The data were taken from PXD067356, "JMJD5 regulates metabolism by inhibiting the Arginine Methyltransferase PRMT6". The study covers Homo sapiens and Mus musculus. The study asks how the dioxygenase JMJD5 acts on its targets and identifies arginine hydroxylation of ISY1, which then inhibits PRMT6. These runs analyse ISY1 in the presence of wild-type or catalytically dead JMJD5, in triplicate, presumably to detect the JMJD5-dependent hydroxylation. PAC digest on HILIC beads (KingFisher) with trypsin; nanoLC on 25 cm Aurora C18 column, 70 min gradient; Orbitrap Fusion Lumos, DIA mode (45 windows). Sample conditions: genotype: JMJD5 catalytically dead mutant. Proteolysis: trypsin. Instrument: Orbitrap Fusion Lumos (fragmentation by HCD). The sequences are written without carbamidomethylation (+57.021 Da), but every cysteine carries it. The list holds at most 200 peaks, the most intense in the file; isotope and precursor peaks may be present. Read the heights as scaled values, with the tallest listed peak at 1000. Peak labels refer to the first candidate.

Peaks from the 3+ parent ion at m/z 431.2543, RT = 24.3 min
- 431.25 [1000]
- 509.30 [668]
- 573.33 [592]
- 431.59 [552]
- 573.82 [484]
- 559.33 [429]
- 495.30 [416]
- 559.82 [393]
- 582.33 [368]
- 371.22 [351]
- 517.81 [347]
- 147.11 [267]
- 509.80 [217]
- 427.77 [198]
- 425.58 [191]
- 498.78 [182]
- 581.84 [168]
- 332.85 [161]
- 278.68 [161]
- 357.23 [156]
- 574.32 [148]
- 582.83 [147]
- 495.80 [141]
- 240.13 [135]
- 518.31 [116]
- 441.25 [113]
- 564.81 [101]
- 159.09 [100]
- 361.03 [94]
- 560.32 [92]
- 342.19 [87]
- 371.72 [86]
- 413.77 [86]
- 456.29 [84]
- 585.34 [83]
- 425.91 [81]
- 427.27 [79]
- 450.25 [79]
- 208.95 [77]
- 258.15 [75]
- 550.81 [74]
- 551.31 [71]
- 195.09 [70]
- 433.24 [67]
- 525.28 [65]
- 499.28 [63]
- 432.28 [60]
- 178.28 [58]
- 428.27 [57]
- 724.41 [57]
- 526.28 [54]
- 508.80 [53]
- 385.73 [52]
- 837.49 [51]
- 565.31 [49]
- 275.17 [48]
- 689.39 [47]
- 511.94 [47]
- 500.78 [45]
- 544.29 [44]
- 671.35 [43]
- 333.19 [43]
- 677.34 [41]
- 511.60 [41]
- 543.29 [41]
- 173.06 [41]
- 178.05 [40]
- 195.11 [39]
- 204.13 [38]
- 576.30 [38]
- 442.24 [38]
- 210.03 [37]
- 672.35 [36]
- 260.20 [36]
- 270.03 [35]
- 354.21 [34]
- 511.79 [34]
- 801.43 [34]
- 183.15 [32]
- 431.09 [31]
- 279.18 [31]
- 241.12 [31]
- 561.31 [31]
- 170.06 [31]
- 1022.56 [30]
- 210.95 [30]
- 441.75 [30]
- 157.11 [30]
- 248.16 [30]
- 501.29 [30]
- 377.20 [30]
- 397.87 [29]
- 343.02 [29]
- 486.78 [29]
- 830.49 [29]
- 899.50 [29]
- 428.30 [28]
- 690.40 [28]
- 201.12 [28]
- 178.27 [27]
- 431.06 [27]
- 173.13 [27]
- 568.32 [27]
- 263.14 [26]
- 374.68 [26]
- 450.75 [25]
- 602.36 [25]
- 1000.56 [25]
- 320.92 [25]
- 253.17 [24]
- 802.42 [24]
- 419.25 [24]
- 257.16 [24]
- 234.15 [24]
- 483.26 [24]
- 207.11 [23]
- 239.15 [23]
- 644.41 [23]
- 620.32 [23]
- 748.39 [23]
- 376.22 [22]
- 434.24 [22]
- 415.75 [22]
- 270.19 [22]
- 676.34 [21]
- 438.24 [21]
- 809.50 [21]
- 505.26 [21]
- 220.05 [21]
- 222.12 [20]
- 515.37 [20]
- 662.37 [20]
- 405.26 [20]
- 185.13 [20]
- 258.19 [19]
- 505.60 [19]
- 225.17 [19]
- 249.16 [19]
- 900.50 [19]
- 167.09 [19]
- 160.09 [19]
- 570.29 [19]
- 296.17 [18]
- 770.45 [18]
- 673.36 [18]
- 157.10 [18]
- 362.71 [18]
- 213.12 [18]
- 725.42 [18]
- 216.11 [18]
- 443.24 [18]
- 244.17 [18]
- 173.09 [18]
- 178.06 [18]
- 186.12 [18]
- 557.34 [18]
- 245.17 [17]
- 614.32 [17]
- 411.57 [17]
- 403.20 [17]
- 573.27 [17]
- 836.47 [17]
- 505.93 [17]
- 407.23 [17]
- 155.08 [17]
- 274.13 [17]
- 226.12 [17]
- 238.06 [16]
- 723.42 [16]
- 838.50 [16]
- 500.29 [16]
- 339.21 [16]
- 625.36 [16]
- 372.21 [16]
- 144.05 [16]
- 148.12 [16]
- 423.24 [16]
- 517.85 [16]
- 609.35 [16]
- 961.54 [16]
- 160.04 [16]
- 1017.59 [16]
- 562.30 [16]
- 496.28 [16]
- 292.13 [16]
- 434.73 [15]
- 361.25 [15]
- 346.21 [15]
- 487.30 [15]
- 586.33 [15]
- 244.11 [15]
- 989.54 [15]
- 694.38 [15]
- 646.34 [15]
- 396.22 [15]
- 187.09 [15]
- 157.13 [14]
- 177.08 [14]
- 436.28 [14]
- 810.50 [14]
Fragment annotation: 147.11 y1 | 275.17 y2 | 438.24 y3 | 354.21 y5 2+ | 836.47 y6 | 1022.56 y8 | 511.79 y8 2+ | 568.32 y9 2+ | 270.19 b2 | 357.23 b3 | 456.29 b4 | 585.34 b5 | 371.22 b6 2+ | 427.77 b7 2+ | 1017.59 b8 | 509.30 b8 2+ | 573.33 b9 2+ | 257.16 y2-H2O | 258.15 y2-NH3 | 559.33 y9-H2O 2+ | 253.17 b2-NH3 | 339.21 b3-H2O | 724.41 b6-NH3 | 362.71 b6-NH3 2+ | 837.49 b7-NH3 | 419.25 b7-NH3 2+ | 1000.56 b8-NH3 | 500.29 b8-H2O 2+ | 500.78 b8-NH3 2+ | 564.81 b9-NH3 2+ | 428.30 a4 | 557.34 a5 | 425.58 parent-NH3 3+ | 431.25 parent 3+ | 173.13 internal-LS-CO | 201.12 internal-LS | 292.13 internal-YQ | 148.12 y1 13C | 371.72 b6 2+ 13C | 425.91 parent-NH3 3+ 13C | 428.27 b7 2+ 13C | 431.59 parent 3+ 13C | 509.80 b8 2+ 13C | 559.82 y9-H2O 2+ 13C | 560.32 y9-H2O 2+ 13C2 | 565.31 b9-NH3 2+ 13C | 573.82 b9 2+ 13C | 574.32 b9 2+ 13C2 | 586.33 b5 13C | 725.42 b6-NH3 13C | 838.50 b7-NH3 13C
Top hit: RLSVERIYQK
Probability: 0.99
PTMs: none
Chemical formula: C57H98N18O16
Calculated mass: 1290.7408 Da
Mass error: +0.2 ppm
Cleavages seen: 9 of 9
From protein: DNA topoisomerase 2-alpha (TOP2A, P11388)
Position in protein: 27-36